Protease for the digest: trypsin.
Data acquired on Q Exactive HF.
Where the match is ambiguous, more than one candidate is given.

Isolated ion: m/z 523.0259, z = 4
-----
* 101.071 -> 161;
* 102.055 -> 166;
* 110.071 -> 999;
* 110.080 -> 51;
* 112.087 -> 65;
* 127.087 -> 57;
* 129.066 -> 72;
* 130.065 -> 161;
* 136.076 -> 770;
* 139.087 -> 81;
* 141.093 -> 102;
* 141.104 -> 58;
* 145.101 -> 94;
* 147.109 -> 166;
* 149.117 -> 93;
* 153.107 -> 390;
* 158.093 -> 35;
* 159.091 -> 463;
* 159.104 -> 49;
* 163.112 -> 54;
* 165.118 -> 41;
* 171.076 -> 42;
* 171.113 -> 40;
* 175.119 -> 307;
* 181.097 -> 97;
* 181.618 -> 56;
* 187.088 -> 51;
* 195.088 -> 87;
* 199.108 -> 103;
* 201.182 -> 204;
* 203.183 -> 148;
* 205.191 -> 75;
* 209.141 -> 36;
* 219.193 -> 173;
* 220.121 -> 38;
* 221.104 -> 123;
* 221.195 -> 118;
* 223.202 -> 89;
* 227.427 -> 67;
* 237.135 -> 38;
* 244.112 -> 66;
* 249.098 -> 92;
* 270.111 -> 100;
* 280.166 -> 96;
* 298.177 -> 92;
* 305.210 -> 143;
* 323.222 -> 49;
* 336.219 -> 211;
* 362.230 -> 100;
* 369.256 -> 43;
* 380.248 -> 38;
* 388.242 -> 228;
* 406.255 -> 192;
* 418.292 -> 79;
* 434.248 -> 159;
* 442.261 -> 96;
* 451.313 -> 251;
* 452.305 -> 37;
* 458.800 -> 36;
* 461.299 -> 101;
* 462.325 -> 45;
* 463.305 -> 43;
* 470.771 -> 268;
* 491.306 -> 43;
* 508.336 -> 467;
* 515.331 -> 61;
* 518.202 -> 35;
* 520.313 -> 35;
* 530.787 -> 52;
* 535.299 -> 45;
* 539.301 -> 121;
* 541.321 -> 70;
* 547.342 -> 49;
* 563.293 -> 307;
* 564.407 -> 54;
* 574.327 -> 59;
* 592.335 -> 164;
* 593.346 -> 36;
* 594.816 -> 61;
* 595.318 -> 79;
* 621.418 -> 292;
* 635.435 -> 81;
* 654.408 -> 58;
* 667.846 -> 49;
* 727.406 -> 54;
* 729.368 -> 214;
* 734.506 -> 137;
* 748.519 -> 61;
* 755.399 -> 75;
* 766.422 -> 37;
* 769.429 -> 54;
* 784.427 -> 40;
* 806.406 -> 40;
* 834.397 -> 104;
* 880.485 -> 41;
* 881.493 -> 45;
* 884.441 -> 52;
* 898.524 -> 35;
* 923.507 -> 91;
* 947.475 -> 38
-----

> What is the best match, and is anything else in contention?
[iTRAQ8plex]-TWYEQHGPDLNLRR
Conf.: very high
Alternatives: nothing close

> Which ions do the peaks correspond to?
y1: 175.119
y5 2+: 336.219
y7 2+: 442.261
y8 2+: 470.771
y9 2+: 539.301
y11 2+: 667.846
b1: 406.255
b2: 592.335
b3: 755.399
b4: 884.441
y1-NH3: 158.093
y4-NH3: 541.321
y5-NH3: 654.408
y6-NH3: 769.429
y8-NH3: 923.507
y9-NH3 2+: 530.787
y10-NH3 2+: 594.816
b2-H2O: 574.327
a3: 727.406
imm. Q: 101.071
imm. E: 102.055
imm. H: 110.071
imm. R-NH3: 112.087
imm. Y: 136.076
imm. W: 159.091
cleaved tag: 305.210
y10-NH3 2+ isotope: 595.318

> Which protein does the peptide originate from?
Glucose-6-phosphate isomerase (A0A8C2RAT8), residues 23 to 36; number of other genes with the same peptide: 8.

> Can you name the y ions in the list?
y1, y5, y7, y8, y9 and y11.

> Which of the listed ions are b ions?
b1, b2, b3 and b4.

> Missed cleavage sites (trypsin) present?
Count: 1. Location: after R13.